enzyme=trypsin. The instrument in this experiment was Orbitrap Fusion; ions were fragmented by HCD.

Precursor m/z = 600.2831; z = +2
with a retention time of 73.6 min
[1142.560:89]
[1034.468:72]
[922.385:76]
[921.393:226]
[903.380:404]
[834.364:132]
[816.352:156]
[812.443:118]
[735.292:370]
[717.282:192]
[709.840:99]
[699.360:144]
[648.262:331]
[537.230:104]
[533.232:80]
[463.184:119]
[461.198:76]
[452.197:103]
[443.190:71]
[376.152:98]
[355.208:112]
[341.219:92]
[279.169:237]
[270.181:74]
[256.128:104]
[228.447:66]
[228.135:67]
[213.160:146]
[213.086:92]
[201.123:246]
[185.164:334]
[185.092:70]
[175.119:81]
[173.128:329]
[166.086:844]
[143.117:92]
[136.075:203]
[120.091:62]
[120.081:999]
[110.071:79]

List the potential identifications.
DPYSGQSVSLF, 98%

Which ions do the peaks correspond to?
y(1) at 166.086, y(2) at 279.169, b(2) at 213.086, b(3) at 376.152, b(4) at 463.184, b(6) at 648.262, b(7) at 735.292, b(8) at 834.364, b(9) at 921.393, b(10) at 1034.468, b(7)-H2O at 717.282, b(8)-H2O at 816.352, b(9)-H2O at 903.380, a(2) at 185.092, internal-SL-CO at 173.128, internal-SL at 201.123, internal-PYSGQ at 533.232, F immonium at 120.081, Y immonium at 136.075